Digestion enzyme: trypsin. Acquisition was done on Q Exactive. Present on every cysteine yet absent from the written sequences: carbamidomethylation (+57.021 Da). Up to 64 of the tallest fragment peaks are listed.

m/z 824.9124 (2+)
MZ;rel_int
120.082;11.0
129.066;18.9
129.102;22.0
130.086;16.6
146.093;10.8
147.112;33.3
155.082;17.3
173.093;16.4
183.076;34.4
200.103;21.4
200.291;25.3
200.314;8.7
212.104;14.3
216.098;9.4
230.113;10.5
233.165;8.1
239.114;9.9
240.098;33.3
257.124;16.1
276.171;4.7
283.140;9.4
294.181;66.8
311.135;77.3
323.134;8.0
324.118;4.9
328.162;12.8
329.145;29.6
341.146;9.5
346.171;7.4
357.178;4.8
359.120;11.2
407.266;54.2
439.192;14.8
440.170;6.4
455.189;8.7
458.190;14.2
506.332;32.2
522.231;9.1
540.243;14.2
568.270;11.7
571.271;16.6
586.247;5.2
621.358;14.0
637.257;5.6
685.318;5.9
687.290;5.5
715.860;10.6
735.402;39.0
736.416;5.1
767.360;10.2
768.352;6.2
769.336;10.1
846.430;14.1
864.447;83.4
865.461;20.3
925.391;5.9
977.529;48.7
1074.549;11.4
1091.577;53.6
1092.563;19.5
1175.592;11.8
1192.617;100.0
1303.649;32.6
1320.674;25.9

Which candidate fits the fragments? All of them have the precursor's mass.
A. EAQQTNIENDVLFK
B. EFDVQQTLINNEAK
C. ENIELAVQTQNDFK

Choice A (EAQQTNIENDVLFK). Matched b and y ions stand at 12 for A, 2 for B and 3 for C.

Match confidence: high
Fragment ions:
147.112 → y1
294.181 → y2
407.266 → y3
506.332 → y4
621.358 → y5
735.402 → y6
864.447 → y7
977.529 → y8
1091.577 → y9
1192.617 → y10
1320.674 → y11
329.145 → b3
129.102 → y1-H2O
130.086 → y1-NH3
276.171 → y2-H2O
846.430 → y7-H2O
1074.549 → y9-NH3
1175.592 → y10-NH3
1303.649 → y11-NH3
715.860 → y12-H2O^2
183.076 → b2-H2O
311.135 → b3-H2O
439.192 → b4-H2O
540.243 → b5-H2O
767.360 → b7-H2O
768.352 → b7-NH3
173.093 → a2
200.103 → int(AQ)
212.104 → int(QT-H2O)
216.098 → int(TN)
230.113 → int(QT)
257.124 → int(QQ)
328.162 → int(AQQ)
357.178 → int(NIE)
359.120 → int(END)
458.190 → int(ENDV)
120.082 → immonium F